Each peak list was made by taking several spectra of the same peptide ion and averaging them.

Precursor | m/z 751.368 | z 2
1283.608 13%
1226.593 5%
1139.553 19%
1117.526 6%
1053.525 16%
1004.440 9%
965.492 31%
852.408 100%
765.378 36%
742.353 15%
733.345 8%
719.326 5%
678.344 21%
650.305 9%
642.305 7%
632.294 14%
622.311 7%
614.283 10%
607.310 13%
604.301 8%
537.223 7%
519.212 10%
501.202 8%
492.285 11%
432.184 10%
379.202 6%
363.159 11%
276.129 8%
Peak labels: y3 +FGR 379.202; y4 +L 492.285; y5 +D 607.310; y6 +A 678.344; y7 +S 765.378; y8 +S 852.408; y9 +I 965.492; y11 +SS 1139.553; y12 +S 1226.593; y13 +G 1283.608; y13^2 642.305; b3 +FAG 276.129; b4 +S 363.159; b6 +SS 537.223; b7 +I 650.305; b5-18 432.184; b6-18 519.212; b7-18 632.294; b8-18 719.326; a7 622.311; precursor-18^2 742.353
Interpretation: FAGSSSISSADLFGR
How sure: firm, 99%
Close rivals: n/a
PTMs: none
Calculated mass: 1500.7209 Da
Intensity explained: 85%
Bond coverage: 10 of 14

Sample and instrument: Biological source: Zea mays. The spectra were recorded with CID fragmentation.